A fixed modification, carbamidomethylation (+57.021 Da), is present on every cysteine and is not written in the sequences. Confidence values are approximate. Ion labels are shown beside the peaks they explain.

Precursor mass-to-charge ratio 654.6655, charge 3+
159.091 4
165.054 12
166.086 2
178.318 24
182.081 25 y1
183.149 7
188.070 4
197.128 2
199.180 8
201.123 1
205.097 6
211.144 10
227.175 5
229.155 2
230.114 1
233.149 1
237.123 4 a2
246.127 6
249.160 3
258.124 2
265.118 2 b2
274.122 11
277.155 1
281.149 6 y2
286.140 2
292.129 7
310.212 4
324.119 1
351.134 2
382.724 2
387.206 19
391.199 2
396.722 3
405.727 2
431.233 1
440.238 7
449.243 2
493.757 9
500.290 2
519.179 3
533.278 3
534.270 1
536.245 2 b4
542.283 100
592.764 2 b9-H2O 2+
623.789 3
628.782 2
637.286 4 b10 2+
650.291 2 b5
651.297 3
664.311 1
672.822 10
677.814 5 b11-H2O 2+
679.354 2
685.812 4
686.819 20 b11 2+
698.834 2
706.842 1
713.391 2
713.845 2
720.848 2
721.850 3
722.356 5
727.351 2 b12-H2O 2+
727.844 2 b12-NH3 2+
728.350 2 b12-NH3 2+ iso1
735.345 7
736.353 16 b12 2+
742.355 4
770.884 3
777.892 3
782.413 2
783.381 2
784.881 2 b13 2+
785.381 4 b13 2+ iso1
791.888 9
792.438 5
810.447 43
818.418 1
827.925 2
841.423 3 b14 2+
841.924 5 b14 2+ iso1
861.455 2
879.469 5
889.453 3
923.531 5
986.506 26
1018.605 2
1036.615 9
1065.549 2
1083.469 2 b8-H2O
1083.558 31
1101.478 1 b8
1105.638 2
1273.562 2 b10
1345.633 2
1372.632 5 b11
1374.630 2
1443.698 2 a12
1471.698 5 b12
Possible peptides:
#1 TYDRNKCYTAVVPLVY - near certain, 99%
Formula: C89H136N22O26S
Bond coverage: 10 of 15
Observed mass: 1960.975 Da

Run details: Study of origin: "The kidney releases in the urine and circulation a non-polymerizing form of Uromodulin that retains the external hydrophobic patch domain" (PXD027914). The sample was obtained from Homo sapiens. The proteins had been digested by chymotrypsin. The experiment used HCD for fragmentation.